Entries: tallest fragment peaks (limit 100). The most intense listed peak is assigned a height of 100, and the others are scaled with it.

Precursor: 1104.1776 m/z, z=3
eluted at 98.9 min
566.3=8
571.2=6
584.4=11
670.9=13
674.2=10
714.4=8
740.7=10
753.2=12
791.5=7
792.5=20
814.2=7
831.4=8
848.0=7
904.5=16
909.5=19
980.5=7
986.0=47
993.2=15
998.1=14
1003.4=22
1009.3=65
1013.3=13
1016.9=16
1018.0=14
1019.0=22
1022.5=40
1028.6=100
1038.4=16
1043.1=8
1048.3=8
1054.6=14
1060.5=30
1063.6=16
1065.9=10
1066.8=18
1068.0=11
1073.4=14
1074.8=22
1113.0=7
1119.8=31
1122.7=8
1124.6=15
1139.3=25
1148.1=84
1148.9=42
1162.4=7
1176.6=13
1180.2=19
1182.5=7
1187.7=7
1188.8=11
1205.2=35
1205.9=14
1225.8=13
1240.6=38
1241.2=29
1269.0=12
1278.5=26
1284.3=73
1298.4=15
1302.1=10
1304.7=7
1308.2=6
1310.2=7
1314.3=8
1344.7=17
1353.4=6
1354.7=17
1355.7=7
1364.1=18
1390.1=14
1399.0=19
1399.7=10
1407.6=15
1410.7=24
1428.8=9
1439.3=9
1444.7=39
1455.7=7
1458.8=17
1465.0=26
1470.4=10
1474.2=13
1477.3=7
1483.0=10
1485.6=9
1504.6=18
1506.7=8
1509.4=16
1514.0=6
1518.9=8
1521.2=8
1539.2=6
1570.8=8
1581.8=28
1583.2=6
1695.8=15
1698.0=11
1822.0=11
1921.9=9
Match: (fo)-SLGPNSC(cam)SANGPGLYLIHGPNLYC(cam)YSDVEK
Reliability: 65%
Other possibilities: S(fo)LGPNSC(cam)SANGPGLYLIHGPNLYC(cam)YSDVEK [15%]
Precursor neutral mass: 3309.511 Da
Peaks accounted for (best match): 566.3 (b6-H2O); 584.4 (b6); 791.5 (y13++); 814.2 (b8-NH3); 831.4 (b8); 848.0 (y14++); 904.5 (y15++); 986.0 (y16++); 1009.3 (y27+++); 1028.6 (y28+++); 1063.6 (y8); 1068.0 (b21++); 1073.4 (b11); 1119.8 (y19++); 1124.6 (b22++); 1148.1 (y20++); 1176.6 (y9); 1205.2 (y21++); 1240.6 (y22++); 1284.3 (y23++); 1364.1 (y24++); 1407.6 (y25++); 1444.7 (y12); 1455.7 (y26-H2O++); 1465.0 (y26++); 1485.6 (b15-H2O); 1581.8 (y13); 1583.2 (b29++)

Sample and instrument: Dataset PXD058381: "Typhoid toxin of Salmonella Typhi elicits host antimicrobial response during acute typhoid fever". Taxonomy: Homo sapiens. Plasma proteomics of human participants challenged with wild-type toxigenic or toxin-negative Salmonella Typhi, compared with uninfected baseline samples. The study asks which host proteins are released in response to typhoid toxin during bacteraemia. Experimental condition: material: blood plasma, immunodepleted of 14 abundant proteins. Proteolysis: trypsin. Spectra were recorded on LTQ Orbitrap Elite using CID fragmentation. Expect fragment mass errors of up to 0.5 m/z.